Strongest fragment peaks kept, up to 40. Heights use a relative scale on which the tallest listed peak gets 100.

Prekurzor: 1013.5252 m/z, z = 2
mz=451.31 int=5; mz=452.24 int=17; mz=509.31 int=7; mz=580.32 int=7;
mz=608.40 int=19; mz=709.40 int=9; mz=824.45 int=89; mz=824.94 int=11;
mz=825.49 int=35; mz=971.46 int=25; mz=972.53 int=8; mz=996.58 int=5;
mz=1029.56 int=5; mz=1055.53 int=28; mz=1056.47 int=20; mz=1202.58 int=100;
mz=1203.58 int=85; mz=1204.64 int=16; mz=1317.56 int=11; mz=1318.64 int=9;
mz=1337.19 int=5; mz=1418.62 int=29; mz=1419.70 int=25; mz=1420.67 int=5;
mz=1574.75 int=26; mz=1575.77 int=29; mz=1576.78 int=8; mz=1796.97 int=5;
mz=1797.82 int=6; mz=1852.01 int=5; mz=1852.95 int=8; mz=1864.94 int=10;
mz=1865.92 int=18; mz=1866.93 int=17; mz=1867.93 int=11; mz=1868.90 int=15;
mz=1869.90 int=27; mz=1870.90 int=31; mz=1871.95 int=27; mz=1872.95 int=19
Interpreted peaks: {"y8": 1055.53, "y9 +F": 1202.58, "y10 +D": 1317.56, "y11 +T": 1418.62, "y13 +GV": 1574.75, "b1 +(+304.21)-F": 452.24, "b2 +G": 509.31, "b3 +V": 608.40, "b4 +T": 709.40, "b5 +D": 824.45, "b6 +F": 971.46, "b13": 1852.01, "a3": 580.32, "b6 isotope": 972.53, "y8 isotope": 1056.47, "y9 isotope": 1203.58, "y10 isotope": 1318.64, "y11 isotope": 1419.70, "y13 isotope": 1575.77}
Top hit: (+304.21)-FGVTDFPSC(+57.02)YLLFR
ID confidence: 0.99
Modifications: a TMTpro tag on the N-terminus and carbamidomethylation on C9
Matched intensity: 65%
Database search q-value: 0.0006
Order not fixed by the main ion series: P7-F13

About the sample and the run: organism=Macaca mulatta. Protease used: trypsin. Spectrometer: Orbitrap Fusion. Low-resolution MS/MS; allow 0.5 m/z on fragment masses.